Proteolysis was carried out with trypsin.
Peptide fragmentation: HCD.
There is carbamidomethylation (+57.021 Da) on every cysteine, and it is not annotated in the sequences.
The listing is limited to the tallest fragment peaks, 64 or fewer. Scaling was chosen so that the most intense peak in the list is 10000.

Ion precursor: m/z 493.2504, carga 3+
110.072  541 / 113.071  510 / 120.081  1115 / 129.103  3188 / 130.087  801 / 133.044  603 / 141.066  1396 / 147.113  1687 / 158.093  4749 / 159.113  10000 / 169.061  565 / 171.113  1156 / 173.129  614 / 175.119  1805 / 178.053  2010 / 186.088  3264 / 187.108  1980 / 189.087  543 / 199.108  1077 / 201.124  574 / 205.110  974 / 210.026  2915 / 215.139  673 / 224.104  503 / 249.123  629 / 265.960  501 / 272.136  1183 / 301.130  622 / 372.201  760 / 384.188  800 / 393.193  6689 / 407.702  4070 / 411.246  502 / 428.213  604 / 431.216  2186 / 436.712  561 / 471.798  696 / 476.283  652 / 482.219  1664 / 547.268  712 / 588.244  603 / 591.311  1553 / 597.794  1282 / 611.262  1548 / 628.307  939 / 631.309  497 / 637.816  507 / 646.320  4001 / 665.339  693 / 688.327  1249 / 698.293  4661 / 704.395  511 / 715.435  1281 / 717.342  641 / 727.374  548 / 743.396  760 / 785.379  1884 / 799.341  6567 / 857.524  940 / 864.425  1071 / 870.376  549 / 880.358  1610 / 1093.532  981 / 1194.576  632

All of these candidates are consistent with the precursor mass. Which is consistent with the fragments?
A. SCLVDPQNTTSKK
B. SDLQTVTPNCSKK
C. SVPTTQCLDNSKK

Which one? C, SVPTTQCLDNSKK.

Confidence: high, 99%
Identified fragments: {"147.113": "y1", "476.283": "y4", "591.311": "y5", "704.395": "y6", "864.425": "y7", "1093.532": "y9", "547.268": "y9++", "1194.576": "y10", "597.794": "y10++", "646.320": "y11++", "431.216": "y11+++", "187.108": "b2", "129.103": "y1-H2O", "130.087": "y1-NH3", "159.113": "a2", "428.213": "internal PTTQ", "588.244": "internal PTTQC", "133.044": "immonium C(cam)"}